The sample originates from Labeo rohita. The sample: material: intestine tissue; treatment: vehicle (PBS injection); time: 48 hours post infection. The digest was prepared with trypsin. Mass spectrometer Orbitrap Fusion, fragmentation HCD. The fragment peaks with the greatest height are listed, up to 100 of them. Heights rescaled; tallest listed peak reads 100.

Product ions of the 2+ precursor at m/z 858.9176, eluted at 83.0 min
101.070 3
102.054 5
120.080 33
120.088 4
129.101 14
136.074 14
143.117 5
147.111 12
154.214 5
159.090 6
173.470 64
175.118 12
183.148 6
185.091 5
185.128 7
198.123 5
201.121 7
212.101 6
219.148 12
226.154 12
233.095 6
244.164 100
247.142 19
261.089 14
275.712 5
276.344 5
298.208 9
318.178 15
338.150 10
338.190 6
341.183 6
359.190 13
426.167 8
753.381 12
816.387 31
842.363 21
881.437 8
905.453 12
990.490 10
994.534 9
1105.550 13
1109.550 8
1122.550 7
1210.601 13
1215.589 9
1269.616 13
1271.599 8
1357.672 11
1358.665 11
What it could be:
#1 EMVFTDLQSLNTYR	99%
PTMs: none; Elemental formula: C75H117N19O25S; Calculated monoisotopic mass: 1715.8189 Da; Precursor error: +1.0 ppm; Backbone bonds with an ion: 8 of 13; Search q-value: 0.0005; Protein: SSUH2-like protein (H4Q32_000172, A0ABQ8LK72); Order taken from the database: E1-M2, S9-Y13
Peak identities: Q immonium at 101.07, a1 at 102.05, F immonium at 120.08, Y immonium at 136.07, y1 at 175.12, a2 at 233.10, b2 at 261.09, y6 at 753.38, y7 at 881.44, y8 at 994.53, y9 at 1109.55, y10 at 1210.60, y11 at 1357.67, y11 isotope at 1358.67